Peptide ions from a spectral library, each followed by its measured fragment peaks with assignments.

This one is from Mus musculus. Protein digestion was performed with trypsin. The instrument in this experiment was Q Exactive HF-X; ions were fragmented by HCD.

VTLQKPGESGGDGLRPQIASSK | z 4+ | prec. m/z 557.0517
173.128[20] [a2], 187.144[16] [internal TL-CO], 200.102[3],
201.123[11] [b2], 215.138[6] [internal TL], 216.787[12],
225.122[4], 234.143[5] [y2], 239.150[16],
240.133[13], 242.150[13] [internal LQ], 257.161[4] [internal QK],
267.116[4], 276.155[3], 321.176[5] [y3],
343.198[4] [internal TLQ], 392.214[3] [y4], 411.221[4],
486.288[3], 497.716[8], 512.724[7],
513.712[4], 524.790[5], 525.285[4],
528.812[16] [y10++], 531.312[4], 533.268[3],
539.312[6], 547.784[3], 548.281[9],
552.613[6] [y17+++], 595.315[17] [y18+++], 599.324[3],
600.224[4], 631.996[6], 632.326[18],
643.343[4] [y13++], 644.388[4], 654.839[3],
663.840[4], 668.328[4], 675.692[5] [y20+++],
686.861[9] [y14++], 704.040[4], 709.380[13] [y21+++],
720.865[6], 724.326[4], 730.410[3] [y7],
761.359[3], 769.863[5], 772.448[6],
773.432[5], 778.381[8], 779.899[10] [y16++],
786.474[4], 819.409[11] [y17-H2O++], 828.421[100] [y17++],
829.103[3], 883.468[5] [y18-H2O++], 892.471[16] [y18++],
893.462[5], 900.497[3], 947.977[3] [y19-NH3++],
1056.609[8] [y10]
Match confidence: 99%